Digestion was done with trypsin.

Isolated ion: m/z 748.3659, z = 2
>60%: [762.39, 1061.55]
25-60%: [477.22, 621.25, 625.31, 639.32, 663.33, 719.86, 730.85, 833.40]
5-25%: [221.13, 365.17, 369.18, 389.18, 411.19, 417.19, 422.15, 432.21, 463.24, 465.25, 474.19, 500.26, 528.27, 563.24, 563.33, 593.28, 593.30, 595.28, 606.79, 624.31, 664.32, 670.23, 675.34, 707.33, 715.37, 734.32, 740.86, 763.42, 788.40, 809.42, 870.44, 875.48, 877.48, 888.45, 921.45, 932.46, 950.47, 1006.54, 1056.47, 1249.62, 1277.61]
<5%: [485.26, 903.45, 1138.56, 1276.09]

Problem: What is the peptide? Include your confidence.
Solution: FASEGELVVSGSADK
Chance of being right: 99%
Runners-up: nothing close

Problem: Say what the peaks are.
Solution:
mz,ion
477.22,y5
663.33,y7
762.39,y8
875.48,y9
1061.55,y11
1277.61,y13
639.32,y13++
621.25,b6
734.32,b7
833.40,b8
932.46,b9
474.19,b5-H2O

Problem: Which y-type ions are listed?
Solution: y5, y7, y8, y9, y11 and y13.

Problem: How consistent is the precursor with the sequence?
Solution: Calculation gives m/z 748.3674, hence an error of -2.0 ppm.